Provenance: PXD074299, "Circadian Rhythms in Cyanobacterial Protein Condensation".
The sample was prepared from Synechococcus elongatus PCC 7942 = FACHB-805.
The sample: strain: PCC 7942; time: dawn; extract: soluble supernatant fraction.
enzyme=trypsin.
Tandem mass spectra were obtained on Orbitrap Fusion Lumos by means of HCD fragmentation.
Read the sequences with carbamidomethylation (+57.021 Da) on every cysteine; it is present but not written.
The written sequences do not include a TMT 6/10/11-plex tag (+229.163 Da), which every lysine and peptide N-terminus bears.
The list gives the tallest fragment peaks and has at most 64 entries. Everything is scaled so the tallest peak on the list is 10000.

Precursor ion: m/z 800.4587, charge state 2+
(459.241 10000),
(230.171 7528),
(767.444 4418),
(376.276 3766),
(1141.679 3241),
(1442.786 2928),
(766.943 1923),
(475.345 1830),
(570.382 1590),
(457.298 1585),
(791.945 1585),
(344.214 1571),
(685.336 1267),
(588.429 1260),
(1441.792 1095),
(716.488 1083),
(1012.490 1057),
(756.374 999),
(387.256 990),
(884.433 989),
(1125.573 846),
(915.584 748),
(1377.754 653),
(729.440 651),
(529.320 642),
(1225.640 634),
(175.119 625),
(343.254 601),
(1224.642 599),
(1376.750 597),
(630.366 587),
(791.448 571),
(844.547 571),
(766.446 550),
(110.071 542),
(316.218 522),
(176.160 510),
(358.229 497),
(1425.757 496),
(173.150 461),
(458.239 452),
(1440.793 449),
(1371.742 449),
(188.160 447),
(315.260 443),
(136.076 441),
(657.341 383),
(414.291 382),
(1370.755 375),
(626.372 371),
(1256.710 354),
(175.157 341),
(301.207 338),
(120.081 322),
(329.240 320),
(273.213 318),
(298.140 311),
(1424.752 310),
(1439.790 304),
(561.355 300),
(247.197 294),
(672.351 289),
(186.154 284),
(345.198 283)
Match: NDPEAQQLVK [99%]
PTMs: only the fixed ones | Chemical formula: C64[13C]8H120N16[15N]2O22 | Theoretical neutral mass: 1598.9034 Da | Precursor mass error: -0.3 ppm | Intensity explained: 59% | Backbone bonds with an ion: 8 of 9 | From protein: Phycobiliprotein ApcE (apcE, P28035) | Residues: 218-227 | Neutral mass: 1598.903 Da | Residues the ladder does not order: P3-E4
Identified fragments: 376.276 = y1, 475.345 = y2, 588.429 = y3, 716.488 = y4, 844.547 = y5, 915.584 = y6, 1141.679 = y8, 1256.710 = y9, 344.214 = b1, 459.241 = b2, 685.336 = b4, 756.374 = b5, 884.433 = b6, 1012.490 = b7, 1125.573 = b8, 1224.642 = b9, 316.218 = a1, 657.341 = a4, 791.448 = precursor-H2O 2+, 791.945 = precursor-NH3 2+, 298.140 = internal-PEA, 230.171 = cleaved tag, 1225.640 = b9 isotope